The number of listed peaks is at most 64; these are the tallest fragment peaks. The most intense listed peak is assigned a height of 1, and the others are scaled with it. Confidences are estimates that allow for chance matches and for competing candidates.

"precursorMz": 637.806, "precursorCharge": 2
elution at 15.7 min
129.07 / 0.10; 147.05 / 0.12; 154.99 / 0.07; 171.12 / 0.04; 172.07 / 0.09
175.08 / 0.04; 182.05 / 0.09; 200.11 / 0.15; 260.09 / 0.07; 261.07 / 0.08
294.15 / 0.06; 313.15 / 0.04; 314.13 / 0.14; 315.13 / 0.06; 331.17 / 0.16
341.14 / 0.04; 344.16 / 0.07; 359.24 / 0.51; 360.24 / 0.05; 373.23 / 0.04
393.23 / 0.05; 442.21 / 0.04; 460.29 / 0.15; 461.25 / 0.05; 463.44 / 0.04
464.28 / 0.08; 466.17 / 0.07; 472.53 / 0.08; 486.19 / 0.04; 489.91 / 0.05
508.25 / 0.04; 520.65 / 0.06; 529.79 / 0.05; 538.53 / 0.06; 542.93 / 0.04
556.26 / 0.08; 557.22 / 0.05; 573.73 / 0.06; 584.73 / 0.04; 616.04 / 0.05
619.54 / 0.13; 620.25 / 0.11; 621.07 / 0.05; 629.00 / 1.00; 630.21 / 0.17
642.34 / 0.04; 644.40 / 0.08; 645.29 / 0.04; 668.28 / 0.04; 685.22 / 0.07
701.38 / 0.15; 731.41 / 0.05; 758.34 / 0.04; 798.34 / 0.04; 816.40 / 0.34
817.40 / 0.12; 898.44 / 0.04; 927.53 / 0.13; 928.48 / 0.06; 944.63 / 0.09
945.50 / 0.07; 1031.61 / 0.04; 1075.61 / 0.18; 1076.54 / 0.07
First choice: QAMQDAGLTPDK
Conf.: very strong, 99%
Modifications: none
Elemental formula: C52H87N15O20S
Intensity explained: 65%
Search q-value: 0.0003
Observed mass: 1273.597 Da
Ions assigned: p-H2O^2 at 629.00; y3 at 359.24; y8 at 816.40; y10 at 1075.61; b3 at 331.17; y7 at 701.38; b2 at 200.11; y4 at 460.29; b3-NH3 at 314.13; y9-NH3 at 927.53; y8 isotope at 817.40; y1 at 147.05; y1-H2O at 129.07; y9 at 944.63; b2-H2O at 182.05; a2 at 172.07; b5-H2O at 556.26; y10 isotope at 1076.54; b7-NH3 at 685.22; y9 isotope at 945.50; y9-NH3 isotope at 928.48; y3 isotope at 360.24; y4 isotope at 461.25; b6 at 645.29; b9-H2O at 898.44; b3-H2O at 313.15; y3-H2O at 341.14

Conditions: Experimental condition: organism: Ruminiclostridium cellulolyticum + Desulfovibrio vulgaris + Methanospirillum hungatei + Methanosaeta concilii; strain: H10 + Hildenborough + JF-1 + GP6; material: cells (quad-culture cell pellet); medium: modified VM medium with 10 g/L cellulose. Digest: trypsin. Fragment spectra were generated by HCD and measured on LTQ Orbitrap Elite. Fragment m/z values are accurate only to about 0.5.